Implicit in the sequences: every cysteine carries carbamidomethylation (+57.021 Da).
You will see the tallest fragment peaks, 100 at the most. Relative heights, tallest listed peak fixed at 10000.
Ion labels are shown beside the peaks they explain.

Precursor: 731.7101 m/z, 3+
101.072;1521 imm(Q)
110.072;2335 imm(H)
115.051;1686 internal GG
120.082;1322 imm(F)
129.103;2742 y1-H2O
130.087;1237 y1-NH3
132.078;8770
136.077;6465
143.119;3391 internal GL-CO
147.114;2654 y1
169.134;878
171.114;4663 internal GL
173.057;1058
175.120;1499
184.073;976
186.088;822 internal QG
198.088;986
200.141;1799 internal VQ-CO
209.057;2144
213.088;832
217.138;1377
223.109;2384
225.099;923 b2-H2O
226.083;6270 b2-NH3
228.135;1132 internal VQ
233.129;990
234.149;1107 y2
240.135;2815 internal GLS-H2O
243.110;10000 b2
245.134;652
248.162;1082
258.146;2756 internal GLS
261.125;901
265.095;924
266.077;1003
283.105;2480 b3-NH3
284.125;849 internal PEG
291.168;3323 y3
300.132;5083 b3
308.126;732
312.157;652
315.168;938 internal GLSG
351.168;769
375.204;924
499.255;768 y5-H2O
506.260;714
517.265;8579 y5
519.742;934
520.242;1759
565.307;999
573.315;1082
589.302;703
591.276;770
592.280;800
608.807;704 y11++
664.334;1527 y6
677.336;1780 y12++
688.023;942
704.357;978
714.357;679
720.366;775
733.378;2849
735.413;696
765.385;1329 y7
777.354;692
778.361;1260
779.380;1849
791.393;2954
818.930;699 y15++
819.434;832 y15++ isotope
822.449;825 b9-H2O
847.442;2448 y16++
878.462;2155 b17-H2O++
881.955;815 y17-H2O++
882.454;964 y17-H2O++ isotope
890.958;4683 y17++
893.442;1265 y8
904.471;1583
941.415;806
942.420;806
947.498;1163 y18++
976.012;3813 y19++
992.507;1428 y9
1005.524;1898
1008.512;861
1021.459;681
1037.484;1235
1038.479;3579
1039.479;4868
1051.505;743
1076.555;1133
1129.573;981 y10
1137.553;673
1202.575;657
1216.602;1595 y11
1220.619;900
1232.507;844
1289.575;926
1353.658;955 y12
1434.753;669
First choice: NQGLSGGLLHSHVQTFPEGSK 99%
PTMs: none
Molecular formula: C95H149N29O31
Mass error: +5.0 ppm
Intensity explained: 56%
Bonds covered: 16 of 20
From protein: Dolichyl-phosphate-mannose--protein mannosyltransferase 2 (PMT2, Q5ADM9)
Location: 356-376

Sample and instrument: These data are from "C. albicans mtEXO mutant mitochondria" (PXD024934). Source species: Candida albicans. Sample details: material: isolated mitochondria; extract: FASP trypsin digest. Proteins were subjected to digestion with trypsin. For these measurements the instrument was LTQ Orbitrap Elite and fragmentation was done by HCD.